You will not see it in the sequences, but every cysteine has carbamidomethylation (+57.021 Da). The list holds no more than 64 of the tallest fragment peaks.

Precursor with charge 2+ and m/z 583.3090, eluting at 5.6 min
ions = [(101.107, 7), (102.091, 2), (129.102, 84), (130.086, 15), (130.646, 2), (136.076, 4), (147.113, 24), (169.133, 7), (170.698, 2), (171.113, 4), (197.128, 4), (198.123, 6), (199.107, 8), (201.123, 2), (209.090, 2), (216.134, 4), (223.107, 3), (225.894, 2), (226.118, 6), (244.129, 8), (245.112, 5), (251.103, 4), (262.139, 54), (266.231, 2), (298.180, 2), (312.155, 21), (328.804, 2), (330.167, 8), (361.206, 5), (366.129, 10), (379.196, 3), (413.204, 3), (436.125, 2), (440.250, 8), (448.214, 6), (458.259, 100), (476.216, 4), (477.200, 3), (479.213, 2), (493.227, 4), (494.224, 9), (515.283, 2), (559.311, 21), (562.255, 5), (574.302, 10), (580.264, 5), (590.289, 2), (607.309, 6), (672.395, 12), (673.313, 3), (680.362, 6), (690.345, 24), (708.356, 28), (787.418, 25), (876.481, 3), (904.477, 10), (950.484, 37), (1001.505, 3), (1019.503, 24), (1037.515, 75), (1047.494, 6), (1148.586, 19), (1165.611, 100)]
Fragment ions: y1+ +K 147.113, y2+ +D 262.139, y3+ +V 361.206, y4+ +P 458.259, y5+ +T 559.311, y6+ +L 672.395, y7+ +D 787.418, y8+ +Y 950.484, y9+ +S 1037.515, b2+ +KS 216.134, b3+ +Y 379.196, b4+ +D 494.224, b5+ +L 607.309, b6+ +T 708.356, b8+ +PV 904.477, b9+ +D 1019.503, y1-H2O+ 129.102, y1-NH3+ 130.086, y2-H2O+ 244.129, y2-NH3+ 245.112, y4-H2O+ 440.250, b2-H2O+ 198.123, b2-NH3+ 199.107, b4-H2O+ 476.216, b4-NH3+ 477.200, b6-H2O+ 690.345, a1+ 101.107, a6+ 680.362, a8+ 876.481, p-H2O++ 574.302, p+ 1165.611, int. PV-CO 169.133, int. PV 197.128, int. SY-CO 223.107, int. SY 251.103, int. PVD 312.155, int. DLT 330.167, int. SYD 366.129, int. TPVD 413.204, int. SYDL 479.213, int. YDLT 493.227, immonium Y 136.076
Possible sequences:
  KSYDLTPVDK: high, 99%
Mods: none
Explained intensity: 91%
Precursor neutral mass: 1164.603 Da

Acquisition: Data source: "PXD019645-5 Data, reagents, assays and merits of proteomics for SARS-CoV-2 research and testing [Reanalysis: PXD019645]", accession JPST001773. The digestion used trypsin. Analysis was carried out on Orbitrap Fusion Lumos.